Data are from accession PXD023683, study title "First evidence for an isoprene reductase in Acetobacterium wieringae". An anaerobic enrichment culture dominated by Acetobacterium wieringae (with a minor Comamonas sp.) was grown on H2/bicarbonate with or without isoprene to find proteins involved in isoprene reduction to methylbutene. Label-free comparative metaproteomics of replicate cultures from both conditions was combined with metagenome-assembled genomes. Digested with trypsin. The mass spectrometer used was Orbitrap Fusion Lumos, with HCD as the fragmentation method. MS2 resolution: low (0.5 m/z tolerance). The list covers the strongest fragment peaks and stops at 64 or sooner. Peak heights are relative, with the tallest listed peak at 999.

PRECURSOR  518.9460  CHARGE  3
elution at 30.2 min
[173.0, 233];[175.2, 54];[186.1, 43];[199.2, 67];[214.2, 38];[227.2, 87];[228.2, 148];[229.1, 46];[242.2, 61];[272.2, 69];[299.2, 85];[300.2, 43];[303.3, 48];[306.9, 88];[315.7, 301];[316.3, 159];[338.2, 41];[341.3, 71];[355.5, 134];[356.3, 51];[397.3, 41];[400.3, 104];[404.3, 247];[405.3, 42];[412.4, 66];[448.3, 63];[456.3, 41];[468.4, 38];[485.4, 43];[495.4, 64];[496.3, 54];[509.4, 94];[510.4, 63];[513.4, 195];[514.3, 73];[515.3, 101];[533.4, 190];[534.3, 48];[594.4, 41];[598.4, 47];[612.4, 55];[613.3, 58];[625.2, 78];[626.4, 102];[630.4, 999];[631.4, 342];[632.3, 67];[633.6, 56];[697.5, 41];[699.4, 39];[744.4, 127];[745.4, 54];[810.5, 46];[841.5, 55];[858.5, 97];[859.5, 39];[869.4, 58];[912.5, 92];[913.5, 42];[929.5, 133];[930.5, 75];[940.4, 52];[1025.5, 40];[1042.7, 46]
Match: TAVQLIANNPETQR (0.99)
Chemical formula: C65H111N21O23
Precursor error: +0.0 ppm
Explained intensity: 67%
Bonds covered: 12 of 13
Precursor neutral mass: 1553.816 Da
Residues whose order the peaks leave open: T1-A2
Assignments: 630.4 -> y5, 631.4 -> y5 13C, 315.7 -> y5^2+, 404.3 -> y3, 173.0 -> b2, 513.4 -> b5, 533.4 -> y4, 929.5 -> y8, 744.4 -> y6, 400.3 -> b4, 626.4 -> b6, 515.3 -> y4-18, 858.5 -> y7, 912.5 -> y8-17, 930.5 -> y8 13C, 514.3 -> b5 13C, 272.2 -> b3, 495.4 -> b5-18, 613.3 -> y5-17, 612.4 -> y5-18, 175.2 -> y1, 745.4 -> y6 13C, 303.3 -> y2, 534.3 -> y4 13C, 598.4 -> a6, 1042.7 -> y9, 485.4 -> a5, 405.3 -> y3 13C, 913.5 -> y8-17 13C, 697.5 -> b7, 1025.5 -> y9-17, 859.5 -> y7 13C